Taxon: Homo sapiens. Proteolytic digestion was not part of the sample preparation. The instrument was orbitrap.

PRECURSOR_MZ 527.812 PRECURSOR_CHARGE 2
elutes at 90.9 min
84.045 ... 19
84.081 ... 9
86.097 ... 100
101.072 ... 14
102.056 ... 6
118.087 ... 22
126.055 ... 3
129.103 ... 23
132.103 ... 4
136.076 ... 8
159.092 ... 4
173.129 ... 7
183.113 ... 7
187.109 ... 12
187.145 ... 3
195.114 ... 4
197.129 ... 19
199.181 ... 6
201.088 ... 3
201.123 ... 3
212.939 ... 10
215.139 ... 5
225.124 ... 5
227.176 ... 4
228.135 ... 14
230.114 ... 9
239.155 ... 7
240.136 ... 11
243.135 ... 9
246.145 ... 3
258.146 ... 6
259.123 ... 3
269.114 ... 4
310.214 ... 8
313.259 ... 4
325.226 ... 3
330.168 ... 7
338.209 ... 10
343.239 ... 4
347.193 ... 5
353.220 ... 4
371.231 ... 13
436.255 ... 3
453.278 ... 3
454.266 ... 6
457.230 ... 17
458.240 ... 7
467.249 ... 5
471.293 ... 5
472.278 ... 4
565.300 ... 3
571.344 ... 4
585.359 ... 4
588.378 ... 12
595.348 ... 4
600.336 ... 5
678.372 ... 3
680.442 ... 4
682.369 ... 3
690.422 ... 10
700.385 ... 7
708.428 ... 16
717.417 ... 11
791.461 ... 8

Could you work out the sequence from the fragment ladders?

The precursor ion at m/z 527.812 carries charge 2+, so its neutral mass is 1053.609 Da.

y series (read from the C-terminus; start 19.018, water plus a proton):
y1 118.087: +99.069 = V
y2 246.145: +128.058 = Q
y3 347.193: +101.048 = T
y5 588.378: +241.185 = a gap that could be K + L/I
y6 717.417: +129.039 = E
Subtract the last y ion from the whole peptide (MH+): 337.20 = a gap that this step does not resolve

b series, N-terminal residue first, counted from a proton (1.007):
b? 225.124: +224.117 = a gap that this step does not resolve
b? 338.209: +113.085 = L/I
b? 467.249: +129.040 = E
b? 595.348: +128.099 = K
b? 708.428: +113.080 = L/I
Delta mass, final b ion to full peptide (MH+ minus water): 328.18 = a gap that this step does not resolve

Sequence with mass gaps: [224.117 Da]LEKLTQV. Each L may be isoleucine.

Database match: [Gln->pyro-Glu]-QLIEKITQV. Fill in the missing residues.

224.117 = [Gln->pyro-Glu]-QL (calculated 224.116)
Total: 1053.607 Da calculated, 1053.609 Da from the precursor.

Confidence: 99%
Fragment ions: L/I immonium 86.097 | y1 118.087 | a2 197.129 | a1 84.045 | b6 708.428 | Q immonium 101.072 | y2-18 228.135 | int(IEK) 371.231 | y5 588.378 | y6 717.417 | int(EK-18) 240.136 | b3 338.209 | b6-18 690.422 | int(IE) 243.135 | int(TQ) 230.114 | K-17 immonium 84.081 | a3 310.214 | b7-18 791.461 | y6-17 700.385 | y3-17 330.168 | int(EK) 258.146 | E immonium 102.056 | int(LI-28) 199.181 | int(IT) 215.139 | b2 225.124 | b4 467.249 | y3 347.193 | int(KITQ) 471.293 | int(IEK-18) 353.220 | int(EKIT) 472.278 | y5-17 571.344 | b5 595.348 | int(LI) 227.176 | a6 680.442 | y2 246.145 | int(IT-28) 187.145